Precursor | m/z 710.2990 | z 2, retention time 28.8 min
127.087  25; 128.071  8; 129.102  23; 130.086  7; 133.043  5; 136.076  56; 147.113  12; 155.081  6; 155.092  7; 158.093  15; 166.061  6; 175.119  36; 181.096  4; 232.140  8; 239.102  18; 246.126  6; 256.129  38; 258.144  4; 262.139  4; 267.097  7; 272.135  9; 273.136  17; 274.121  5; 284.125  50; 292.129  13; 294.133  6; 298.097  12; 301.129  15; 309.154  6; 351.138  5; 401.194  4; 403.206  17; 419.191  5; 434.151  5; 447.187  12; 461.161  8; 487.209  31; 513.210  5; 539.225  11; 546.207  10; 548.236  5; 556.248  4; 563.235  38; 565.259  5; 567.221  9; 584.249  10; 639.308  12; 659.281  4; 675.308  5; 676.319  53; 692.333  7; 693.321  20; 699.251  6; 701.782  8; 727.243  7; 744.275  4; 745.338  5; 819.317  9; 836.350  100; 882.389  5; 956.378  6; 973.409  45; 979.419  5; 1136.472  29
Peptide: [+26.0157]-QEYHC[+57.0215]IC[+57.0215]GNGR [90%]
Mods: an acetaldehyde adduct on the N-terminus, carbamidomethylation on C5 and carbamidomethylation on C7; Monoisotopic mass: 1418.5820 Da; Intensity explained: 76%
Annotation: 175.119 is y1, 232.140 is y2, 403.206 is y4, 563.235 is y5, 676.319 is y6, 836.350 is y7, 973.409 is y8, 487.209 is y8(2+), 1136.472 is y9, 155.081 is b1, 284.125 is b2, 447.187 is b3, 584.249 is b4, 744.275 is b5, 158.093 is y1-NH3, 546.207 is y5-NH3, 819.317 is y7-NH3, 956.378 is y8-NH3, 267.097 is b2-NH3, 567.221 is b4-NH3, 727.243 is b5-NH3, 127.087 is a1, 256.129 is a2, 419.191 is a3, 556.248 is a4, 701.782 is parent-NH3(2+), 246.126 is internal-C[+57.0215]I-CO, 273.136 is internal-YH-CO, 274.121 is internal-C[+57.0215]I, 298.097 is internal-HC[+57.0215], 301.129 is internal-YH, 434.151 is internal-C[+57.0215]IC[+57.0215], 461.161 is internal-YHC[+57.0215], 133.043 is immonium C(cam), 136.076 is immonium Y

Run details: Peptides were generated by digestion with trypsin. These spectra were measured on Q Exactive.